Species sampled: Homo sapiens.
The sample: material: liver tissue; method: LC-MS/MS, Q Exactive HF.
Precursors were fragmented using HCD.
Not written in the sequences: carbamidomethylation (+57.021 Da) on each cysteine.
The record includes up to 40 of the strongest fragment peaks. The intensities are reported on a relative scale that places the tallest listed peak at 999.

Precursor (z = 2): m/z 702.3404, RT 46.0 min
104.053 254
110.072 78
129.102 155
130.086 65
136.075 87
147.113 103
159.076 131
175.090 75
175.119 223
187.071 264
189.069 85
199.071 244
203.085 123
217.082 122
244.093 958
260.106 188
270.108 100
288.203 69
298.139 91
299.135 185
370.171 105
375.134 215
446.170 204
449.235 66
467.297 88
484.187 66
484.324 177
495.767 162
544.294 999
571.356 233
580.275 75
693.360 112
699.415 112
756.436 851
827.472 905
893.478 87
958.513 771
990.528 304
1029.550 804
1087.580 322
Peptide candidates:
- DAGMAMAGQSPVLR (99%)
Chemical formula: C57H98N18O19S2 | Bond coverage: 11 of 13 | Protein: Polypyrimidine tract-binding protein 1 (PTBP1, P26599) | Location: 172-185 | Observed mass: 1402.666 Da | Order not shown by the fragments: D1-A2, P11-V12
Fragment ions: [(104.053, "imm M"), (159.076, "a2"), (175.090, "int(MA-CO)"), (175.119, "y1"), (187.071, "b2"), (189.069, "int(GM)"), (203.085, "int(MA)"), (244.093, "b3"), (260.106, "int(AGM)"), (288.203, "y2"), (370.171, "int(GQSP)"), (375.134, "b4"), (446.170, "b5"), (467.297, "y4-NH3"), (484.324, "y4"), (571.356, "y5"), (699.415, "y6"), (756.436, "y7"), (827.472, "y8"), (958.513, "y9"), (1029.550, "y10")]